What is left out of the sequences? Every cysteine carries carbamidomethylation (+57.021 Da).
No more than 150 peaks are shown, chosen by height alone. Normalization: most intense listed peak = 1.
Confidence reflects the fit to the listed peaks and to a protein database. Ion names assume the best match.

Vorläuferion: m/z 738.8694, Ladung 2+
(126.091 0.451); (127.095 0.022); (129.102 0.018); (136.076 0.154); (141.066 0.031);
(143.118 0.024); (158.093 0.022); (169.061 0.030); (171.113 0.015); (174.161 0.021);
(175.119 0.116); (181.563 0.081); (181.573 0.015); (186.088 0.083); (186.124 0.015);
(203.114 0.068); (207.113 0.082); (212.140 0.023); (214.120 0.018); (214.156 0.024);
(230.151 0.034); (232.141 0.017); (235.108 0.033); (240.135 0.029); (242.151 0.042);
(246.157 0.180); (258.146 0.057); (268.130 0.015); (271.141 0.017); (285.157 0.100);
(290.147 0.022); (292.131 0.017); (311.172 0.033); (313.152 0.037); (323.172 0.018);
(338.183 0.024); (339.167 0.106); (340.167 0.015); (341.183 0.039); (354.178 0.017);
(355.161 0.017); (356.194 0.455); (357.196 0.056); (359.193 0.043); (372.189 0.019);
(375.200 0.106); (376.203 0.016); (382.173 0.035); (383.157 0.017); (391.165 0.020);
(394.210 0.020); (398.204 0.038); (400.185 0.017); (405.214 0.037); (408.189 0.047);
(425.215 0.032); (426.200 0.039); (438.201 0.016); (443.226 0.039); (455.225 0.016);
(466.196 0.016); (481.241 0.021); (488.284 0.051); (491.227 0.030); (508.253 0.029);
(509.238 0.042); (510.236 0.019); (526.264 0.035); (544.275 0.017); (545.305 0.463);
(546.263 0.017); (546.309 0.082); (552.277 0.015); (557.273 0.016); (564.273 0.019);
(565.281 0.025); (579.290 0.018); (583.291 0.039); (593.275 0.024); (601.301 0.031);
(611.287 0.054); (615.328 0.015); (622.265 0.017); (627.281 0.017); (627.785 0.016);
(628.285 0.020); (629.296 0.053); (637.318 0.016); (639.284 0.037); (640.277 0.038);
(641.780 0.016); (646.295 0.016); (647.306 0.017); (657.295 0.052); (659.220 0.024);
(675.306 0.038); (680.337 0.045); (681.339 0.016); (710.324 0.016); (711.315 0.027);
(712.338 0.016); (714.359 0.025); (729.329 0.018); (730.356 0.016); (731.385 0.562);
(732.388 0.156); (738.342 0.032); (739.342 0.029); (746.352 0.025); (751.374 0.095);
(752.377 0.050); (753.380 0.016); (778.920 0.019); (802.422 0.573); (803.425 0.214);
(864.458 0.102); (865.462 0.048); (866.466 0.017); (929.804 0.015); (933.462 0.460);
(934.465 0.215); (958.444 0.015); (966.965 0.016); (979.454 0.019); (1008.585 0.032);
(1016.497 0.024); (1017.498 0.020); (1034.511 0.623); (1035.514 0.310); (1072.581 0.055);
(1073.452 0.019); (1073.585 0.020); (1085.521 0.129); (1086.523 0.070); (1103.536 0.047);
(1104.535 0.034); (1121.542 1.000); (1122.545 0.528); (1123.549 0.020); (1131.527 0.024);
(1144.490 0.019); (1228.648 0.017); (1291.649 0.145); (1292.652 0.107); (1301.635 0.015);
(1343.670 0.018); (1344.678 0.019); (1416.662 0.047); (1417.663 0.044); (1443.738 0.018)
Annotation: y1 175.119 | y2 246.157 | y3 375.200 | y4 488.284 | y5 545.305 | y6 731.385 | y7 802.422 | y8 933.462 | y9 1034.511 | y10 1121.542 | y11 1291.649 | b2 186.088 | b3 356.194 | b4 443.226 | b5 544.275 | b7 746.352 | y6-NH3 714.359 | y9-H2O 1016.497 | y10-H2O 1103.536 | y11-H2O²⁺ 637.318 | b2-NH3 169.061 | b3-H2O 338.183 | b3-NH3 339.167 | b4-H2O 425.215 | b4-NH3 426.200 | b5-H2O 526.264 | b7-NH3 729.329 | b10-NH3 1085.521 | a2 158.093 | p-NH3²⁺ 730.356 | internal-GL 171.113 | internal-K[Acetyl]S-CO 230.151 | internal-K[Acetyl]S-H2O 240.135 | internal-K[Acetyl]S 258.146 | internal-NK[Acetyl] 285.157 | internal-K[Acetyl]ST-H2O 341.183 | internal-NK[Acetyl]S-H2O 354.178 | internal-K[Acetyl]ST 359.193 | internal-NK[Acetyl]S 372.189 | internal-STMA 391.165 | imm(K(ac)-NH3) 126.091 | imm(K(ac)) 143.118 | imm(K(ac)-NH3) 13C 127.095 | b3-NH3 13C 340.167 | b3 13C 357.196 | y3 13C 376.203 | y5 13C 546.309 | y6 13C 732.388 | y7 13C 803.425 | y8 13C 934.465 | y9-H2O 13C 1017.498 | y9 13C 1035.514 | b10-NH3 13C 1086.523 | y10-H2O 13C 1104.535 | y10 13C 1122.545 | y10 13C2 1123.549 | y11 13C 1292.652
Sequence: ANK[Acetyl]STMAWGLEAR
How sure: 0.99
Alternative assignments: n/a
Mods: acetylation on K3; Formula: C63H101N19O20S; Calculated mass: 1475.7191 Da; Error: +3.5 ppm; Precursor neutral mass: 1475.724 Da; Stretches of unproven order: A1-N2

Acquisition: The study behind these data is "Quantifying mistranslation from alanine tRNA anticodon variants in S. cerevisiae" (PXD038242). This one is from Saccharomyces cerevisiae. The digesting enzyme was trypsin. MS/MS on Orbitrap Eclipse, fragmentation by HCD.